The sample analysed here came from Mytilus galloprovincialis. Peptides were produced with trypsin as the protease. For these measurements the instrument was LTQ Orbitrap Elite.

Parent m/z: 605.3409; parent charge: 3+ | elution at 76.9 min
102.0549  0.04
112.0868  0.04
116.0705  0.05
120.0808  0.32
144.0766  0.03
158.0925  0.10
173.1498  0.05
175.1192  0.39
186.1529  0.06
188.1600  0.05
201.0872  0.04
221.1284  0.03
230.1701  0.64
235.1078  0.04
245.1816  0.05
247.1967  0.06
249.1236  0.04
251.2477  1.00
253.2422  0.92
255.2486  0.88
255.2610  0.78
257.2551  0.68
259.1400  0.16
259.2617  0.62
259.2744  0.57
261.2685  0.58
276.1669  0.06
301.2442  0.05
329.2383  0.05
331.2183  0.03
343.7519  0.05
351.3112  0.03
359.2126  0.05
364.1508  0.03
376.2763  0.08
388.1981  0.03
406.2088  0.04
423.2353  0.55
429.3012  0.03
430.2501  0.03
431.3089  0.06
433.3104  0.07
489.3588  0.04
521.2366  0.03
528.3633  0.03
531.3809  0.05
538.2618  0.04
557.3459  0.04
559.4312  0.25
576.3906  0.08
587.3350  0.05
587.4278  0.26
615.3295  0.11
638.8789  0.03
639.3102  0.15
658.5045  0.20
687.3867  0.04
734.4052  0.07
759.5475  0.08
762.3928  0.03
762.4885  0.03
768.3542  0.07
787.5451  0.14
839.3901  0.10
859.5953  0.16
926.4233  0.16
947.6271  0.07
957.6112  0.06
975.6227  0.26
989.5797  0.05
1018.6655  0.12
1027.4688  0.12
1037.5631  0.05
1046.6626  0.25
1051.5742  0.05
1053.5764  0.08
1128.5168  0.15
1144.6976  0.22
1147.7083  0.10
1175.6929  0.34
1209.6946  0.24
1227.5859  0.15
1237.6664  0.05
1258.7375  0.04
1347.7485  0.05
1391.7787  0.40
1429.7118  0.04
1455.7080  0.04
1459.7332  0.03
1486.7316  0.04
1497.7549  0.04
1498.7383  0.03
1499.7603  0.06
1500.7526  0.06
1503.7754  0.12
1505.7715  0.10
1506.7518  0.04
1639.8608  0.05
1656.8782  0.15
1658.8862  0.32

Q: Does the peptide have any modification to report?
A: Yes, it carries a TMT 6/10/11-plex tag on the N-terminus and a TMT 6/10/11-plex tag on K1.

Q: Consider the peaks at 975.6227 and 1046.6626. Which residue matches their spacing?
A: The residue mass of alanine (A) is 71.0371, which matches the gap of 71.0399.

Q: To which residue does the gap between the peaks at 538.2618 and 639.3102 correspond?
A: The spacing of 101.0484 matches threonine (T), whose residue mass is 101.0477.

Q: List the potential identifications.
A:
* [+229.1629]-K[+229.1629]VTTSAETDFTR - 99%

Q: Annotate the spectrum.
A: 102.0549 (E immonium); 112.0868 (R-NH3 immonium); 120.0808 (F immonium); 158.0925 (y1-NH3); 175.1192 (y1); 230.1701 (whole tag); 259.1400 (y2-NH3); 276.1669 (y2); 343.7519 (b2^2); 364.1508 (int TDF); 406.2088 (y3-NH3); 423.2353 (y3); 521.2366 (y4-NH3); 538.2618 (y4); 559.4312 (a1); 587.4278 (b1); 638.8789 (b8^2); 639.3102 (y5); 658.5045 (a2); 687.3867 (b9-H2O^2); 759.5475 (a3); 768.3542 (y6); 787.5451 (b3); 839.3901 (y7); 926.4233 (y8); 947.6271 (a5); 957.6112 (b5-H2O); 975.6227 (b5); 1018.6655 (a6); 1027.4688 (y9); 1046.6626 (b6); 1128.5168 (y10); 1227.5859 (y11); 1258.7375 (b8-H2O); 1391.7787 (b9)